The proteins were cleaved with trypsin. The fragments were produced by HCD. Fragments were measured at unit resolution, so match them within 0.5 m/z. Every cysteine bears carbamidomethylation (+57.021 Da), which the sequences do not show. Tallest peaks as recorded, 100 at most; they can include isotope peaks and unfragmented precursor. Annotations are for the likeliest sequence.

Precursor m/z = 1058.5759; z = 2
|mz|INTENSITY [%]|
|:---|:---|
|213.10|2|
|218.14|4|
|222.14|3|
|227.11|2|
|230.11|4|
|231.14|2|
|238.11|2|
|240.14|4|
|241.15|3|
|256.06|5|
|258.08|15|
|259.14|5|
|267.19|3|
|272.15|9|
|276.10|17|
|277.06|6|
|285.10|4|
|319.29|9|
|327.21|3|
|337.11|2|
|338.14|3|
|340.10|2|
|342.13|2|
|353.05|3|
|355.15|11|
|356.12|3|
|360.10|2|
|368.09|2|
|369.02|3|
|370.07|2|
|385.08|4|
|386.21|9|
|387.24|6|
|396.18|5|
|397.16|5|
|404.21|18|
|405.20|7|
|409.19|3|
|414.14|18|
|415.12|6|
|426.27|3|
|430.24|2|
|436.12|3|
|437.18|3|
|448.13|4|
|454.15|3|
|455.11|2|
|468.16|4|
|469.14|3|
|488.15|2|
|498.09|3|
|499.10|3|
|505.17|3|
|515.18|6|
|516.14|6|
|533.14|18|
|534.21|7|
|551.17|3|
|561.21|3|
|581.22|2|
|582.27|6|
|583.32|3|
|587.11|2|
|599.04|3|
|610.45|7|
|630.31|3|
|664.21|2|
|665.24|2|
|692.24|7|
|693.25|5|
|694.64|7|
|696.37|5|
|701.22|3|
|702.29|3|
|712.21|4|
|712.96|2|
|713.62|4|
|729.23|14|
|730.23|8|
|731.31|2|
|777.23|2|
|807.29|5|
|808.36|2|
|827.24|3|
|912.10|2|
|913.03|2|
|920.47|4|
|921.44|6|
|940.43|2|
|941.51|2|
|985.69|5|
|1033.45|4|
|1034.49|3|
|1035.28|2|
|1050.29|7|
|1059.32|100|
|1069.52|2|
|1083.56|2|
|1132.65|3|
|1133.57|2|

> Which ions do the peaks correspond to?
218.14 y2; 258.08 b2-H2O; 276.10 b2; 319.29 y3; 386.21 b3-H2O; 404.21 b3; 405.20 b3 iso1; 448.13 y4; 505.17 a4; 515.18 b4-H2O; 516.14 b4-NH3; 533.14 b4; 534.21 b4 iso1; 561.21 y5; 630.31 b5; 692.24 y6; 694.64 y13^2; 712.21 b6-NH3; 729.23 b6; 730.23 b6 iso1; 807.29 y7; 920.47 y8; 921.44 y17^2; 1033.45 y9; 1034.49 y9 iso1; 1050.29 precursor-NH3^2; 1083.56 b10; 1132.65 y10; 1133.57 y10 iso1

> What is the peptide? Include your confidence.
FKQEPVPSAVILDMLETAK
Conf.: secure, 99%

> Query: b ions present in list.
b2, b3, b4, b5, b6 and b10.

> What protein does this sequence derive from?
Putative NAD(P)H nitroreductase YfhC (yfhC, O31571), residues 26 to 44.

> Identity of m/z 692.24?
That's y6 at m/z 692.24, in other words the last 6 residues (MLETAK), charge 1+.